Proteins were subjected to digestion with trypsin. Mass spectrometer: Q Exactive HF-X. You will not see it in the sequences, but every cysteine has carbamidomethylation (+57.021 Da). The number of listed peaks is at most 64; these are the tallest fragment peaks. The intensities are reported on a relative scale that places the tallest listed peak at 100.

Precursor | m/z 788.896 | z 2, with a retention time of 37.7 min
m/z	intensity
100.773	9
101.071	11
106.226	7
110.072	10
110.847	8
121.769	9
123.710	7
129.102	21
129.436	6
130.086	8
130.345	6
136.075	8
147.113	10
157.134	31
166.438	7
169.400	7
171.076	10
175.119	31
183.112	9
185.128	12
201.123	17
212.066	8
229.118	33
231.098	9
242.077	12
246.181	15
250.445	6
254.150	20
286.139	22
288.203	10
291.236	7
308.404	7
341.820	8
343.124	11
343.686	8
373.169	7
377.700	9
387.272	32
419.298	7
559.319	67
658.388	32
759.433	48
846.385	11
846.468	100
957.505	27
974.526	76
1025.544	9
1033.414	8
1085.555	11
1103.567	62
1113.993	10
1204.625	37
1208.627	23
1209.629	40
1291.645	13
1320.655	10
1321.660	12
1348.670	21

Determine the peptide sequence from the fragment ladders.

For the precursor at m/z 788.896 in charge state 2+, the neutral mass is 1575.777 Da.

With water plus a proton (19.018) as the starting point, the y ladder from the C-terminus reads:
y1 175.119: +156.101 = R
y2 288.203: +113.084 = L/I
y3 387.272: +99.069 = V
y5 559.319: +172.047 = maybe D + G; order not shown
y6 658.388: +99.069 = V
y7 759.433: +101.045 = T
y8 846.468: +87.035 = S
y9 974.526: +128.058 = Q
y10 1103.567: +129.041 = E
y11 1204.625: +101.058 = T
y12 1291.645: +87.020 = S
y13 1348.670: +57.025 = G
From the final y ion to the whole peptide (MH+): 228.11 = maybe D + L/I, or E + V; order not shown

b series | from N-terminus | start H+ (1.007):
b2 229.118: +228.111 = maybe D + L/I, or E + V, or M + P; order not shown
b3 286.139: +57.021 = G
b4 373.169: +87.030 = S

These steps get as far as (228.111 Da)GSTEQSTV(172.047 Da)VLR, leaving the gaps open. Leu and Ile weigh the same, so both are written L.

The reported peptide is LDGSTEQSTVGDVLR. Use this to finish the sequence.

LD weighs 228.111, for the gap of 228.111.
GD weighs 172.048, for the gap of 172.047.
The whole peptide comes to 1575.774 Da, against 1575.777 measured.

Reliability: almost certain
What each peak is:
  846.47 y8
  974.53 y9
  559.32 y5
  1103.57 y10
  759.43 y7
  1204.63 y11
  229.12 b2
  658.39 y6
  387.27 y3
  175.12 y1
  957.51 y9-NH3
  286.14 b3
  1348.67 y13
  201.12 a2
  1291.65 y12
  1085.56 y10-H2O
  101.07 immonium Q
  288.20 y2
  231.10 int(TE)
  373.17 b4